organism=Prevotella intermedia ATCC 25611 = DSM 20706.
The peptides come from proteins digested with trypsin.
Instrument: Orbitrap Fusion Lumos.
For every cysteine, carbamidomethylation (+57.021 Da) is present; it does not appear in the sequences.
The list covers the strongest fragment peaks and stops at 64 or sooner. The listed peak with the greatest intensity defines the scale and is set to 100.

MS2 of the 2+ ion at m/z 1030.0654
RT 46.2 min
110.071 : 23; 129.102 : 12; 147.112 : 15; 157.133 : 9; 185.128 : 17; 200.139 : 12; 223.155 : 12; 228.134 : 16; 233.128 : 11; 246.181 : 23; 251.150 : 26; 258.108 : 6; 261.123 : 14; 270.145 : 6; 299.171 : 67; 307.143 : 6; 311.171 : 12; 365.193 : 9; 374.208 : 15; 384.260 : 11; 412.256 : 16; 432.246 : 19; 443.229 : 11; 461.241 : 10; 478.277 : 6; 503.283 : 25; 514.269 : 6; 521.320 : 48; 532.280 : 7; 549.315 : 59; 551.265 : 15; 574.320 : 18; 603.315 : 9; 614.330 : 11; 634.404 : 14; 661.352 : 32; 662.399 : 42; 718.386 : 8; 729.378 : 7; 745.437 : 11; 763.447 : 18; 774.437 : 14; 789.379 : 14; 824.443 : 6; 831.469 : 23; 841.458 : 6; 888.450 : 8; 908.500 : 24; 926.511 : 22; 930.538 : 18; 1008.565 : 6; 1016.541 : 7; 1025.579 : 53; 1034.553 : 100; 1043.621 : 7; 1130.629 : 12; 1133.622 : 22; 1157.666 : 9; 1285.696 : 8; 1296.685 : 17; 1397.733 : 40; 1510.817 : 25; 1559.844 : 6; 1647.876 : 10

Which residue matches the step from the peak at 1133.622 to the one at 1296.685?
The gap equals 163.063 and corresponds to tyrosine (Y), which has a residue mass of 163.063.

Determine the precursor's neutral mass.
Using (m/z − 1.00728) × 2, the mass is 2058.116 Da.

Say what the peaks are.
{"147.112": "y1 +K", "246.181": "y2 +V", "432.246": "y4 +GE", "503.283": "y5 +A", "574.320": "y6 +A", "661.352": "y7 +S", "774.437": "y8 +L", "1034.553": "y10 +PY", "1133.622": "y11 +V", "1296.685": "y12 +Y", "1397.733": "y13 +T", "1510.817": "y14 +L", "1647.876": "y15 +H", "824.443": "y15(2+)", "185.128": "b2 +AI", "299.171": "b3 +N", "412.256": "b4 +L", "549.315": "b5 +H", "662.399": "b6 +L", "763.447": "b7 +T", "926.511": "b8 +Y", "1025.579": "b9 +V", "1285.696": "b11 +PY", "129.102": "y1-H2O", "1016.541": "y10-H2O", "745.437": "b7-H2O", "908.500": "b8-H2O", "157.133": "a2", "384.260": "a4", "521.320": "a5", "634.404": "a6", "200.139": "int. IN-CO", "223.155": "int. LH-CO", "228.134": "int. IN", "233.128": "int. PY-CO", "251.150": "int. LH", "258.108": "int. AGE", "261.123": "int. PY", "365.193": "int. NLH", "374.208": "int. PYL", "461.241": "int. TYVP", "478.277": "int. INLH", "532.280": "int. PYLSA", "603.315": "int. PYLSAA", "110.071": "imm H"}

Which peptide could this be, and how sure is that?
1) AINLHLTYVPYLSAAGEVK, probability 0.99

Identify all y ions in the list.
y1, y2, y4, y5, y6, y7, y8, y10, y11, y12, y13, y14 and y15.

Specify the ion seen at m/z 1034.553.
For m/z 1034.553, the assignment is y10: the last 10 residues (PYLSAAGEVK), charge 1+.

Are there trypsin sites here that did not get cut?
Missed sites: 0.

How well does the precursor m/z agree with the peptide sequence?
The theoretical m/z is 1030.0648, which gives an error of +0.6 ppm.